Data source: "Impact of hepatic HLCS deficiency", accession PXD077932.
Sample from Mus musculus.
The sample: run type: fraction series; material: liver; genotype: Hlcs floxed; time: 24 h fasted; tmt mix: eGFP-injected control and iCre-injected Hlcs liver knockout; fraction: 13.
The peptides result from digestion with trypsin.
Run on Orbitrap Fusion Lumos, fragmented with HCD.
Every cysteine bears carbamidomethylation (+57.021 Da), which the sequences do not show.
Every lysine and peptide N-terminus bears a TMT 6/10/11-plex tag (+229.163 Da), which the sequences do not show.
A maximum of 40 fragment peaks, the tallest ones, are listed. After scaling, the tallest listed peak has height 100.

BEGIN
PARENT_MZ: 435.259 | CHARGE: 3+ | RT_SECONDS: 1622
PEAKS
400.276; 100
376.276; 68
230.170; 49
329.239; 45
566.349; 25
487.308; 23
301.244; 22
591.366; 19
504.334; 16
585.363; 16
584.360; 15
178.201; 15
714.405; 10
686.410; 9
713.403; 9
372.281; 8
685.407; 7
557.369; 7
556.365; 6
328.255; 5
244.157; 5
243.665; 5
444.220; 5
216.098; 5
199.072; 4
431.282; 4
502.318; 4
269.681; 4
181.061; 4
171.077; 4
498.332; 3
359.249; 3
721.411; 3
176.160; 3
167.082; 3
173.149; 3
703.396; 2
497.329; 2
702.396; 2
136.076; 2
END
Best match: VAPSESQK, probability 99%
Mods: only the fixed ones | Calculated monoisotopic mass: 1302.7549 Da | Bond coverage: 7 of 7 | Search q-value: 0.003 | From protein: Ectonucleotide pyrophosphatase/phosphodiesterase family member 3 (Enpp3, Q6DYE8) | Residues: 671-678 | Observed mass: 1302.755 Da | Residues the ladder does not order: none
Labelled peaks: 216.098 int. SQ, 230.170 whole tag, 244.157 y2-NH3++, 301.244 a1, 329.239 b1, 359.249 y1-NH3, 372.281 a2, 376.276 y1, 400.276 b2, 487.308 y2-NH3, 497.329 b3, 504.334 y2, 556.365 a4, 566.349 b4-H2O, 584.360 b4, 591.366 y3, 685.407 a5, 702.396 y4-H2O, 713.403 b5